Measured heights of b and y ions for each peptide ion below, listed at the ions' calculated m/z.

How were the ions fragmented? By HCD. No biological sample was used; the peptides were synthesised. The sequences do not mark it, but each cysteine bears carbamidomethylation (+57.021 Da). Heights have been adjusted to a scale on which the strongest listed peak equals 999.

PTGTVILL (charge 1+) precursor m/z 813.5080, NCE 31
199.11	130	b2
256.13	170	b3
357.18	529	b4
456.25	999	b5
569.33	829	b6
682.41	170	b7

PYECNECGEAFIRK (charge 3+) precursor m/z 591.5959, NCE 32
147.11	50	y1
261.12	270	b2
282.19	90	y4(2+)
303.21	200	y2
317.71	180	y5(2+)
382.23	30	y6(2+)
390.17	280	b3
410.74	110	y7(2+)
416.30	290	y3
490.75	170	y8(2+)
550.20	230	b4
555.27	40	y9(2+)
563.37	579	y4
612.30	60	y10(2+)
634.40	999	y5
664.24	280	b5
692.31	210	y11(2+)
756.83	360	y12(2+)
763.45	280	y6
793.28	310	b6
813.84	10	b13(2+)
820.47	919	y7
838.36	360	y13(2+)
953.31	50	b7
980.50	430	y8
1010.33	80	b8
1109.54	70	y9
1139.38	50	b9
1210.41	10	b10
1223.58	70	y10
1383.61	30	y11

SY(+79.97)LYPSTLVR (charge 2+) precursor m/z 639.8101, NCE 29
175.12	40	y1
274.19	10	y2
331.07	450	b2
336.71	20	y6(2+)
387.27	10	y3
418.24	10	y7(2+)
444.15	549	b3
575.35	50	y5
607.22	50	b4
672.40	999	y6
835.47	270	y7
948.55	220	y8

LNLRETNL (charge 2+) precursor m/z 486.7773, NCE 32
132.10	531	y1
228.13	446	b2
246.14	85	y2
341.22	42	b3
347.19	21	y3
373.21	42	y6(2+)
421.23	21	b7(2+)
430.24	85	y7(2+)
497.32	106	b4
626.36	128	b5
632.34	340	y5
727.41	361	b6
745.42	765	y6
841.45	999	b7
859.46	893	y7

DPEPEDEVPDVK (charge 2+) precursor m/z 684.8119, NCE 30
147.11	70	y1
213.09	410	b2
246.18	310	y2
342.13	480	b3
361.21	30	y3
439.18	10	b4
458.26	609	y4
514.25	490	y9(2+)
557.33	80	y5
568.22	30	b5
627.30	50	y11(2+)
683.25	20	b6
686.37	70	y6
801.40	130	y7
812.29	40	b7
911.36	110	b8
930.44	80	y8
1027.49	999	y9
1123.44	20	b10
1156.54	80	y10

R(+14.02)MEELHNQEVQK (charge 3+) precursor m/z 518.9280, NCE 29
147.11	210	y1
275.17	60	y2
374.24	50	y3
405.70	300	b6(2+)
431.21	50	b3
441.73	220	y7(2+)
462.72	230	b7(2+)
498.27	230	y8(2+)
503.28	20	y4
526.75	280	b8(2+)
560.25	410	b4
591.27	999	b9(2+)
627.31	40	y10(2+)
631.34	80	y5
640.81	629	b10(2+)
673.33	380	b5
704.84	250	b11(2+)
745.38	340	y6
810.39	100	b6
882.44	50	y7
924.44	40	b7

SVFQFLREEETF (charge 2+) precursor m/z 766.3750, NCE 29
166.09	659	y1
187.11	539	b2
267.13	859	y2
334.18	170	b3
462.23	90	b4
609.30	60	b5
810.36	340	y6
878.49	190	b7
923.45	460	y7
1007.53	90	b8
1070.52	849	y8
1136.57	440	b9
1198.57	470	y9
1265.62	999	b10
1345.64	500	y10
1366.66	190	b11

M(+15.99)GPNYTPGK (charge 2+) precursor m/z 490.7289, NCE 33
147.11	250	y1
204.13	220	y2
205.06	170	b2
301.19	999	y3
388.70	160	y7(2+)
402.23	180	y4
416.16	40	b4
565.30	110	y5
579.22	30	b5
679.34	110	y6
776.39	210	y7
833.42	150	y8

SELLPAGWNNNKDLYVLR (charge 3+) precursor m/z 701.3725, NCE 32
175.12	70	y1
217.08	709	b2
288.20	40	y2
330.17	569	b3
387.27	40	y3
443.25	40	b4
550.33	50	y4
624.84	30	y10(2+)
663.42	110	y5
717.88	40	y11(2+)
746.39	190	y12(2+)
778.45	80	y6
781.91	130	y13(2+)
830.43	999	y14(2+)
886.98	100	y15(2+)
906.54	40	y7
943.52	30	y16(2+)
1020.58	30	y8
1134.63	40	y9
1248.67	80	y10
1491.77	20	y12

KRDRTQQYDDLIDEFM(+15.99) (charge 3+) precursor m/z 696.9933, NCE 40
166.05	869	y1
285.20	20	b2
313.12	240	y2
393.22	40	b6(2+)
400.23	70	b3
457.25	30	b7(2+)
538.78	20	b8(2+)
596.30	320	b9(2+)
653.81	999	b10(2+)
657.38	20	b5
710.35	180	b11(2+)
766.89	60	b12(2+)
824.41	380	b13(2+)
888.93	90	b14(2+)